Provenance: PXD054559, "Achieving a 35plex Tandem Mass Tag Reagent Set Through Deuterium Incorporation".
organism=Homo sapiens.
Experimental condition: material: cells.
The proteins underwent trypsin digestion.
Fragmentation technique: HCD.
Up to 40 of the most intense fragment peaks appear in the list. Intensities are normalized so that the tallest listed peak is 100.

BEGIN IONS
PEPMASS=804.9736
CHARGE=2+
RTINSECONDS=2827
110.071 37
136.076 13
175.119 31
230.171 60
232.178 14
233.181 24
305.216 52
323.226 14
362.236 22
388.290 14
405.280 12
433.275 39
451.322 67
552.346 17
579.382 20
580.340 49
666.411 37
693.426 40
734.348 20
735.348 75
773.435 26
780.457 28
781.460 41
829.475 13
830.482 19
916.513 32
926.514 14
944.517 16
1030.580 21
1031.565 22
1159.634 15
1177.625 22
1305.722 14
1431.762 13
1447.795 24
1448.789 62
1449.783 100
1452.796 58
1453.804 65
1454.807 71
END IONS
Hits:
1. (tmtpro)-GAFLSYSQK(tmtpro), probability 0.90
Modified residues: a TMTpro tag on the N-terminus and a TMTpro tag on K9
Chemical formula: C62[13C]14H119N13[15N]4O20
Precursor error: +9.8 ppm
Explained intensity: 34%
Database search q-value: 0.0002
From protein: DNA-directed RNA polymerase I subunit RPA1 (POLR1A, O95602)
Species: Homo sapiens
Peaks accounted for: [(136.076, "Imm-Y"), (305.216, "tag ion"), (362.236, "b1"), (405.280, "a2"), (433.275, "b2"), (451.322, "y1"), (552.346, "a3"), (579.382, "y2"), (580.340, "b3"), (666.411, "y3"), (693.426, "b4"), (780.457, "b5"), (829.475, "y4"), (916.513, "y5"), (1159.634, "y7-NH3")]